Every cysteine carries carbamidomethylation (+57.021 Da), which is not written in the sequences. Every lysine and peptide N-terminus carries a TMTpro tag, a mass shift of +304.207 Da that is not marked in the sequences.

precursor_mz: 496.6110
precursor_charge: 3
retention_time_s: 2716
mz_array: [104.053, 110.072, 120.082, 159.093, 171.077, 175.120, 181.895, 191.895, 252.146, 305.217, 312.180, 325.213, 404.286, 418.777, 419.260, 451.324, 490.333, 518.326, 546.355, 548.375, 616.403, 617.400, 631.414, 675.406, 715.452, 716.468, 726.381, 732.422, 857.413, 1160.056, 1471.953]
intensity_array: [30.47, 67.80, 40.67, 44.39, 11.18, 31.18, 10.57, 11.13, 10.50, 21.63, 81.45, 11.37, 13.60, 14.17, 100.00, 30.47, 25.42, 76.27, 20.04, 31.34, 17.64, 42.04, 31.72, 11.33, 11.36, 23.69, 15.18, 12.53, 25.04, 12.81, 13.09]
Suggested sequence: NVIMWLDHR (0.99)
Modified residues: only the fixed ones
Formula: C61[13C]7H107N17[15N]2O16S
Calculated mass: 1486.8039 Da
Explained intensity: 59%
Bonds covered: 5 of 8
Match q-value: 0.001
Source protein: FGGY carbohydrate kinase domain-containing protein (Fggy, A2AJL3)
Protein positions: 111-119
Observed mass: 1486.811 Da
Residues the ladder does not order: M4-D7
What each peak is:
104.053  immonium M
110.072  immonium H
159.093  immonium W
175.120  y_1+
305.217  tag ion
312.180  y_2+
419.260  b_1+
490.333  a_2+
518.326  b_2+
631.414  b_3+
857.413  y_6+

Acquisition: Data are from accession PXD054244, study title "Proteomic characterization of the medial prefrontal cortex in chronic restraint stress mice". Sampled organism(s): Mus musculus. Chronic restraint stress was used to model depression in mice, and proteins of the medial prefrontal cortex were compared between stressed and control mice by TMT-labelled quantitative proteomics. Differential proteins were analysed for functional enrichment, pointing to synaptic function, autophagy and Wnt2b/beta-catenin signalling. Sample conditions: material: medial prefrontal cortex. The peptides result from digestion with trypsin. Instrument = Orbitrap Fusion Lumos.